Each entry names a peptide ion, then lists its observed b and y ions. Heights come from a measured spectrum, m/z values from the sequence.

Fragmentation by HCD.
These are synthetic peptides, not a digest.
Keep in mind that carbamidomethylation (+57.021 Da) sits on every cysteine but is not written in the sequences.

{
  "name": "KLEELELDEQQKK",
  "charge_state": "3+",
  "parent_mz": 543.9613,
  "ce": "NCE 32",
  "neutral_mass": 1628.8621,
  "ms2": [[147.113, 259, "y1"], [242.186, 111, "b2"], [266.166, 37, "y4++"], [275.208, 234, "y2"], [330.687, 222, "y5++"], [371.229, 136, "b3"], [371.703, 25, "b6++"], [388.201, 259, "y6++"], [403.266, 160, "y3"], [444.743, 407, "y7++"], [500.271, 444, "b4"], [509.264, 99, "y8++"], [531.325, 222, "y4"], [565.806, 185, "y9++"], [613.356, 543, "b5"], [630.328, 173, "y10++"], [660.367, 468, "y5"], [694.849, 444, "y11++"], [742.398, 826, "b6"], [751.391, 580, "y12++"], [775.394, 999, "y6"], [855.482, 99, "b7"], [888.479, 493, "y7"], [970.509, 160, "b8"], [1017.521, 222, "y8"], [1099.552, 37, "b9"], [1130.605, 86, "y9"], [1259.648, 49, "y10"]]
}

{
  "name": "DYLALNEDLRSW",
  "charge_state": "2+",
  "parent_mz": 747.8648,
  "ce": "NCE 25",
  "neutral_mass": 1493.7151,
  "ms2": [[205.097, 110, "y1"], [279.098, 699, "b2"], [292.129, 220, "y2"], [392.182, 699, "b3"], [448.230, 210, "y3"], [463.219, 619, "b4"], [516.759, 50, "y8++"], [552.278, 30, "y9++"], [561.314, 170, "y4"], [576.303, 190, "b5"], [602.304, 20, "b10++"], [608.820, 190, "y10++"], [676.341, 210, "y5"], [690.346, 40, "b6"], [805.384, 250, "y6"], [819.388, 50, "b7"], [919.427, 999, "y7"], [934.415, 30, "b8"], [1032.511, 769, "y8"], [1047.499, 30, "b9"], [1103.548, 799, "y9"], [1203.600, 170, "b10"], [1216.632, 150, "y10"], [1290.632, 70, "b11"]]
}

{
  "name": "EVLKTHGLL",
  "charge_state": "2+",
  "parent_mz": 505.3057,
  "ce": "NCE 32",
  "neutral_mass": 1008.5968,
  "ms2": [[132.102, 200, "y1"], [229.118, 669, "b2"], [245.186, 150, "y2"], [334.708, 170, "y6++"], [342.202, 110, "b3"], [383.216, 220, "b7++"], [391.250, 360, "y7++"], [439.266, 370, "y4"], [439.758, 160, "b8++"], [440.784, 160, "y8++"], [540.314, 370, "y5"], [668.409, 719, "y6"], [765.425, 270, "b7"], [781.493, 999, "y7"], [878.509, 80, "b8"]]
}

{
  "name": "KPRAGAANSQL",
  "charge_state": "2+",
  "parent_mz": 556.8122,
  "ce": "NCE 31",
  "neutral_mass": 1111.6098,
  "ms2": [[132.102, 80, "y1"], [260.160, 190, "y2"], [326.698, 110, "b7++"], [383.720, 490, "b8++"], [427.236, 989, "b9++"], [491.265, 879, "b10++"], [510.315, 90, "b5"], [581.352, 140, "b6"], [652.389, 440, "b7"], [766.432, 999, "b8"], [853.464, 629, "b9"], [981.522, 140, "b10"], [984.522, 430, "y10"]]
}

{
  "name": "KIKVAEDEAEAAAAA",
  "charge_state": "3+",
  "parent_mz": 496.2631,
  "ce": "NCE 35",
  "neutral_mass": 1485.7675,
  "ms2": [[161.092, 889, "y2"], [232.129, 70, "y3"], [242.186, 110, "b2"], [370.281, 70, "b3"], [392.732, 70, "b7++"], [457.253, 130, "b8++"], [469.350, 100, "b4"], [492.772, 450, "b9++"], [540.387, 180, "b5"], [557.293, 969, "b10++"], [592.812, 999, "b11++"], [628.330, 270, "b12++"], [663.849, 40, "b13++"], [669.429, 150, "b6"], [784.456, 130, "b7"], [913.499, 160, "b8"], [984.536, 270, "b9"], [1113.579, 110, "b10"], [1184.616, 60, "b11"], [1255.653, 30, "b12"]]
}

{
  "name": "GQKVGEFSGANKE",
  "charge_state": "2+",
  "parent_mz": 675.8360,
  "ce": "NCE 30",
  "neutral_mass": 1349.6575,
  "ms2": [[148.060, 440, "y1"], [186.087, 280, "b2"], [276.155, 609, "y2"], [314.182, 350, "b3"], [390.198, 320, "y3"], [413.251, 779, "b4"], [441.204, 130, "y8++"], [461.235, 110, "y4"], [470.272, 100, "b5"], [518.257, 180, "y5"], [583.296, 380, "y11++"], [599.315, 380, "b6"], [602.309, 120, "b12++"], [605.289, 370, "y6"], [746.383, 250, "b7"], [752.357, 280, "y7"], [833.415, 200, "b8"], [881.400, 120, "y8"], [890.437, 360, "b9"], [938.421, 999, "y9"], [961.474, 709, "b10"], [1037.490, 579, "y10"], [1075.517, 909, "b11"], [1165.585, 180, "y11"]]
}

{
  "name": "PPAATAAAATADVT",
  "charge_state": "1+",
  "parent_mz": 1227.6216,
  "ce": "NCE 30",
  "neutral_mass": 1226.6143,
  "ms2": [[195.113, 50, "b2"], [266.150, 300, "b3"], [337.187, 509, "b4"], [438.235, 380, "b5"], [509.272, 430, "b6"], [580.309, 819, "b7"], [651.346, 839, "b8"], [722.383, 689, "b9"], [823.431, 300, "b10"], [894.468, 140, "b11"], [1009.495, 999, "b12"], [1108.563, 300, "b13"], [1130.569, 30, "y13"]]
}